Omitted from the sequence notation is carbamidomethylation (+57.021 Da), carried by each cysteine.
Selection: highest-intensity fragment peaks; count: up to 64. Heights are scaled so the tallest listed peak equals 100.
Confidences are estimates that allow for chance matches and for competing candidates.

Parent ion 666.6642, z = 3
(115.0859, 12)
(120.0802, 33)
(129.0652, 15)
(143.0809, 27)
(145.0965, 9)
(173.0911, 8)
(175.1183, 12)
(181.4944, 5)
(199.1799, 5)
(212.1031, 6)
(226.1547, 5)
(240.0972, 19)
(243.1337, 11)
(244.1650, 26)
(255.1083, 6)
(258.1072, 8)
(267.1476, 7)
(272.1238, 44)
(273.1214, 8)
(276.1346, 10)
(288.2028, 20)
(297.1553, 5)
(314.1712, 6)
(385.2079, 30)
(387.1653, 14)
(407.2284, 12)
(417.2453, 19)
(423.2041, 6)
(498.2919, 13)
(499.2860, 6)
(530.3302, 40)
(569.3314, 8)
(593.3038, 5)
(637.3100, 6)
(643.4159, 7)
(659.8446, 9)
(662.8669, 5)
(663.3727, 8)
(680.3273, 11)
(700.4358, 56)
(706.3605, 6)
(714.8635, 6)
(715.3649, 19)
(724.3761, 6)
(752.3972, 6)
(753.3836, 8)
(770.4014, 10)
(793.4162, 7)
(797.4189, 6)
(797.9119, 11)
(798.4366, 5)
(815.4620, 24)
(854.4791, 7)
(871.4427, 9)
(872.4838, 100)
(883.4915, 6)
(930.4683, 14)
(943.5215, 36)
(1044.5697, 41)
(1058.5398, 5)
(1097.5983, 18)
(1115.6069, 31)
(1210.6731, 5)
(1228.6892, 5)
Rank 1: EQFFQFLQHLSADYPK, secure, 99%
PTMs: none | Chemical formula: C95H132N22O26 | Monoisotopic mass: 1996.9683 Da | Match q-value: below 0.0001
Peak annotations: imm(F) 120.0802, b2-H2O 240.0972, y2 244.1650, b2 258.1072, y5++ 297.1553, b3-H2O 387.1653, y3 407.2284, int QFF 423.2041, y5 593.3038, b10++ 659.8446, y6 680.3273, y12-H2O++ 714.8635, y12-NH3++ 715.3649, y7 793.4162, y13++ 797.4189, y8 930.4683, y9 1058.5398

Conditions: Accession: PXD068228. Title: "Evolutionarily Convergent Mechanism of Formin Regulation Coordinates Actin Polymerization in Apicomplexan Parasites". Sample species: Toxoplasma gondii ME49. Sample conditions: strain: ME49; extract: in-gel tryptic digest. Digestion was done with trypsin. Spectra from Orbitrap Eclipse.